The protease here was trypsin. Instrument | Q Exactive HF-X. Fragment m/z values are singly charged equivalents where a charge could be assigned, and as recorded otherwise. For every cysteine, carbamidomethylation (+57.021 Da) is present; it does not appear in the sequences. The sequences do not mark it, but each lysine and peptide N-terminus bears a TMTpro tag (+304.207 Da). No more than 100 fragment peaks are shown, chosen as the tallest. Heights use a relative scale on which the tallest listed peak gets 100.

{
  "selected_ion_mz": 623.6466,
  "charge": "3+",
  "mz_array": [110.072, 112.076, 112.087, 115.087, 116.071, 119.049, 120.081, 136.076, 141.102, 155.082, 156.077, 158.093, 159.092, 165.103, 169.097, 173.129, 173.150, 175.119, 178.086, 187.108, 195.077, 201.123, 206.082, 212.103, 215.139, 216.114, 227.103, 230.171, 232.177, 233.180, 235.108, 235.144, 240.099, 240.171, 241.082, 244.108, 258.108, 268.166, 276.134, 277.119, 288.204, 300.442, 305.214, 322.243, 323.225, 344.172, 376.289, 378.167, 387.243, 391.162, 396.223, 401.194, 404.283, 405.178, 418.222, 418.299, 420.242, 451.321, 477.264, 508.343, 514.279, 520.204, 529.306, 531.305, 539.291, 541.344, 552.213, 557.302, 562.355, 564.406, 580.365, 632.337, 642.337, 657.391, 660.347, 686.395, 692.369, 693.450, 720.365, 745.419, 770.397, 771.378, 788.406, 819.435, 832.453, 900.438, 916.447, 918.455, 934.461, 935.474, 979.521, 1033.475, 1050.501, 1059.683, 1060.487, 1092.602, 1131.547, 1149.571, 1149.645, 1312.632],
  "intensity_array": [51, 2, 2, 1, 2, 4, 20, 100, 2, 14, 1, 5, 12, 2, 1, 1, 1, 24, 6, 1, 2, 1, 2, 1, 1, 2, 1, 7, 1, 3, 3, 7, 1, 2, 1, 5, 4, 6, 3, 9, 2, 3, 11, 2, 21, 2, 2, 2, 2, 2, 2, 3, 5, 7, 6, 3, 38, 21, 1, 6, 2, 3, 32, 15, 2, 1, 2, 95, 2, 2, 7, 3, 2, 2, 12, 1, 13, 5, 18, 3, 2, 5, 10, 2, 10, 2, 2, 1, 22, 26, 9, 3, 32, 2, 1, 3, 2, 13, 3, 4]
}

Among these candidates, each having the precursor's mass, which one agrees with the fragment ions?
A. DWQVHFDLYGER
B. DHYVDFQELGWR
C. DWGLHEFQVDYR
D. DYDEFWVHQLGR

B

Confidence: 99%
Peaks accounted for: immonium H at 110.072 | immonium R-NH3 at 112.087 | immonium F at 120.081 | immonium Y at 136.076 | y1-NH3 at 158.093 | immonium W at 159.092 | y1 at 175.119 | internal GW-CO at 216.114 | internal QE-H2O at 240.099 | internal GW at 244.108 | internal QE at 258.108 | internal FQ at 276.134 | cleaved tag at 305.214 | y2-NH3 at 344.172 | internal YVD at 378.167 | internal DFQ at 391.162 | y3-NH3 at 401.194 | internal FQE at 405.178 | y3 at 418.222 | b1 at 420.242 | y4-NH3 at 514.279 | internal DFQE at 520.204 | a2 at 529.306 | y4 at 531.305 | b2-H2O at 539.291 | b2 at 557.302 | y5-H2O at 642.337 | y5 at 660.347 | a3 at 692.369 | b3 at 720.365 | y6-H2O at 770.397 | y6-NH3 at 771.378 | y6 at 788.406 | b4 at 819.435 | b5-H2O at 916.447 | y7-NH3 at 918.455 | b5 at 934.461 | y7 at 935.474 | y8-NH3 at 1033.475 | y8 at 1050.501 | y9 at 1149.571 | y10 at 1312.632